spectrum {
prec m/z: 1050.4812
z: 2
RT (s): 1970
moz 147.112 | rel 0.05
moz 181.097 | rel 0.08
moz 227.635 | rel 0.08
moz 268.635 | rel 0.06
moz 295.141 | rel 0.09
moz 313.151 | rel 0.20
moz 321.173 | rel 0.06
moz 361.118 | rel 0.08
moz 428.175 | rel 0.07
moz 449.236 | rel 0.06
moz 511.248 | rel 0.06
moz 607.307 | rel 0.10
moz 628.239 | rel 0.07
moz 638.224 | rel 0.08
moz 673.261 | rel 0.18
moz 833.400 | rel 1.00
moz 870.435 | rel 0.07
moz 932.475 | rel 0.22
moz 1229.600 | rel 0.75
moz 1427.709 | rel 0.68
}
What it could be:
1) MNDPTNPTPAEVPESAQSSK | 0.90
PTMs: none
Precursor error: +0.1 ppm
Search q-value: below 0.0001
Taxon: Myxococcus xanthus
Neutral mass: 2098.948 Da
Residues the ladder does not order: M1-D3, P4-N6, P7-T8, P9-E11, P13-E14, S15-A16
Fragment annotation: 147.112 = y1, 321.173 = y3, 449.236 = y4, 607.307 = y6, 833.400 = y8, 932.475 = y9, 1229.600 = y12, 1427.709 = y14, 870.435 = y17²⁺, 361.118 = b3, 673.261 = b6, 295.141 = int. PTN-H2O, 313.151 = int. PTN, 428.175 = int. NDPT, 511.248 = int. PTNPT

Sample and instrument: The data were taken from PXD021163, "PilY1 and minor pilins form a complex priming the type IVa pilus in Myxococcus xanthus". In terms of species, the sample is from Myxococcus xanthus DK 1622. Sample details: strain: DK1622 derivative. Protein cleavage by trypsin. Instrument of acquisition: Q Exactive.